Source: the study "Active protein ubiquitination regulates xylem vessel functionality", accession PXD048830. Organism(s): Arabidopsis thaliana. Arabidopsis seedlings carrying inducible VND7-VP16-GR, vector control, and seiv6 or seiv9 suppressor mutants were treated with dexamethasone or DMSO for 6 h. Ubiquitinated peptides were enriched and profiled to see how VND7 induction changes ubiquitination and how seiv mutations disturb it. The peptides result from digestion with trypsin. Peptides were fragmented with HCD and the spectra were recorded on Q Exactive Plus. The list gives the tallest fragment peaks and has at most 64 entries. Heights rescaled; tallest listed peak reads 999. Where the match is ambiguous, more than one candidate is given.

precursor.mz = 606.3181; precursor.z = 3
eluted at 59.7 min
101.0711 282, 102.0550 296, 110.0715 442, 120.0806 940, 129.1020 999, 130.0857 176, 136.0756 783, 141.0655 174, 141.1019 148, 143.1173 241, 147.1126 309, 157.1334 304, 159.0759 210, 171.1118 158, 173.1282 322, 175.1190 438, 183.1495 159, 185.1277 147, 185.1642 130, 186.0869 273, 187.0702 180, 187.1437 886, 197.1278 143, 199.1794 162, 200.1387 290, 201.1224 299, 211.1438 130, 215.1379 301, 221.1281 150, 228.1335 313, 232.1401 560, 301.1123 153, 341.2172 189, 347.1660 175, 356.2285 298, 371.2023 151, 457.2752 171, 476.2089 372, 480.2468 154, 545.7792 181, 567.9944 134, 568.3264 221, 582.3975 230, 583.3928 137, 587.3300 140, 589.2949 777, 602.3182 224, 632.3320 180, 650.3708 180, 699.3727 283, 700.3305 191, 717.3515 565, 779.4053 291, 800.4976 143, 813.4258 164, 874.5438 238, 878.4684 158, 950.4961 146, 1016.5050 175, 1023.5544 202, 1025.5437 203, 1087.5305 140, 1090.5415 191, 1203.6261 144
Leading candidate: GENLTVLTDK[GG]TENLR
Confidence: 90%
Modifications: a diglycine remnant of ubiquitin on K10; Mass error: -0.1 ppm; Matched intensity: 12%; Backbone bonds with an ion: 6 of 14; Species: Arabidopsis thaliana; Observed mass: 1815.932 Da
Peak assignments: [(102.0550, "imm. E"), (159.0759, "a2"), (175.1190, "y1"), (187.0702, "b2"), (301.1123, "b3"), (545.7792, "y8²⁺"), (602.3182, "y9²⁺"), (632.3320, "y5"), (1090.5415, "y8"), (1203.6261, "y9")]